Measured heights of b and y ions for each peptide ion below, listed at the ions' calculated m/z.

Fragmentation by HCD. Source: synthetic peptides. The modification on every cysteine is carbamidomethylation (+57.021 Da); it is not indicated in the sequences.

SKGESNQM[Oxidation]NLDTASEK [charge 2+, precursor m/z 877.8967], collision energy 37
147.113	559	y1
216.134	569	b2
273.156	90	b3
276.155	280	y2
363.187	949	y3
402.198	210	b4
434.225	509	y4
489.230	110	b5
496.709	40	b9(2+)
535.272	999	y5
553.251	60	b10(2+)
603.273	130	b6
650.299	709	y6
731.332	140	b7
763.383	310	y7
877.426	599	y8
992.410	70	b9
1024.462	160	y9
1105.494	60	b10
1152.520	70	y10
1266.563	80	y11
1353.595	90	y12

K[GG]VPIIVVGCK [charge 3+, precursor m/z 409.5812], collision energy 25
147.113	50	y1
220.137	60	b3(2+)
232.120	80	y4(2+)
281.655	90	y5(2+)
307.143	90	y2
333.221	20	b5(2+)
338.197	30	y6(2+)
342.214	270	b2
364.165	639	y3
382.755	10	b6(2+)
439.266	100	b3
443.265	120	y8(2+)
463.233	999	y4
552.350	759	b4
562.302	879	y5
665.434	599	b5
675.386	320	y6
764.503	160	b6
788.470	40	y7
885.523	20	y8

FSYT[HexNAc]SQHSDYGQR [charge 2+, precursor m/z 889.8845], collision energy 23
360.199	190	y3
398.171	20	b3
523.262	999	y4
539.239	90	y9(2+)
638.289	140	y5
691.303	80	y10(2+)
725.321	450	y6
772.834	210	y11(2+)
816.350	90	y12(2+)
862.380	589	y7
990.439	200	y8
1054.448	190	b7
1077.471	280	y9
1256.507	170	b9

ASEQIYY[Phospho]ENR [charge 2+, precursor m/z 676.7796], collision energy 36
159.076	90	b2
175.119	160	y1
288.119	50	b3
289.162	150	y2
412.652	80	y5(2+)
416.178	90	b4
418.204	90	y3
661.234	310	y4
824.297	999	y5
937.382	500	y6
1065.440	10	y7
1194.483	10	y8

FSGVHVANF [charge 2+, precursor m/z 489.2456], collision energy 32
166.086	999	y1
235.108	400	b2
280.129	210	y2
294.150	569	y5(2+)
314.166	80	b6(2+)
349.685	40	b7(2+)
528.257	709	b5
587.294	220	y5
627.325	559	b6
698.362	509	b7
743.383	310	y7
812.405	430	b8
830.416	490	y8

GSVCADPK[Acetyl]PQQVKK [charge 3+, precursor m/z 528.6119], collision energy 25
145.061	40	b2
147.113	50	y1
244.129	20	b3
364.227	50	y6(2+)
404.160	20	b4
497.806	539	y8(2+)
555.319	160	y9(2+)
590.224	20	b6
590.838	300	y10(2+)
670.853	999	y11(2+)
720.387	210	y12(2+)
727.446	160	y6
994.604	60	y8

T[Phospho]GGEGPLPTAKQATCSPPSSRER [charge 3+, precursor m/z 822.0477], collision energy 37
175.119	90	y1
414.720	50	y7(2+)
458.236	20	y8(2+)
624.294	30	y11(2+)
688.323	100	y12(2+)
752.370	70	y13(2+)
787.889	70	y14(2+)
828.432	60	y7
838.413	90	y15(2+)
886.939	999	y16(2+)
943.481	140	y17(2+)
992.007	350	y18(2+)
1020.518	350	y19(2+)
1075.495	30	y9
1085.039	210	y20(2+)
1113.550	50	y21(2+)
1142.061	100	y22(2+)